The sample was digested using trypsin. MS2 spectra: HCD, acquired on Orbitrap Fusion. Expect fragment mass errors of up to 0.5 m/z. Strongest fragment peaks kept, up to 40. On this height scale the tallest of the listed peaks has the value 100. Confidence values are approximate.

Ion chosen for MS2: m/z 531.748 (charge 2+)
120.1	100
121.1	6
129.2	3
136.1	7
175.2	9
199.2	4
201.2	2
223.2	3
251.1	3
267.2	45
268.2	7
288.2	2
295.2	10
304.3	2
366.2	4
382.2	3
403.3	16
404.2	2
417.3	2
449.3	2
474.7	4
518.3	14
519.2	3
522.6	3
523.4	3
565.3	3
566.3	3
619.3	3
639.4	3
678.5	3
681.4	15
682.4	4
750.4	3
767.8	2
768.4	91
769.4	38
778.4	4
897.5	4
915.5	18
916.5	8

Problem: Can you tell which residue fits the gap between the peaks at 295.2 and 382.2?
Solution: The distance between the peaks is 87.0, which fits the residue mass of serine (S), 87.0.

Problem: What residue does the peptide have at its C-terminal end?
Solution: It is arginine (R).

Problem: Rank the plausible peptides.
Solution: FFSYDVER
Est. probability: 99%

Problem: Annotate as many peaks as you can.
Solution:
- 136.1: imm(Y)
- 175.2: y1
- 267.2: a2
- 295.2: b2
- 304.3: y2
- 382.2: b3
- 403.3: y3
- 404.2: y3 isotope
- 518.3: y4
- 519.2: y4 isotope
- 681.4: y5
- 682.4: y5 isotope
- 750.4: y6-H2O
- 768.4: y6
- 769.4: y6 isotope
- 897.5: y7-H2O
- 915.5: y7
- 916.5: y7 isotope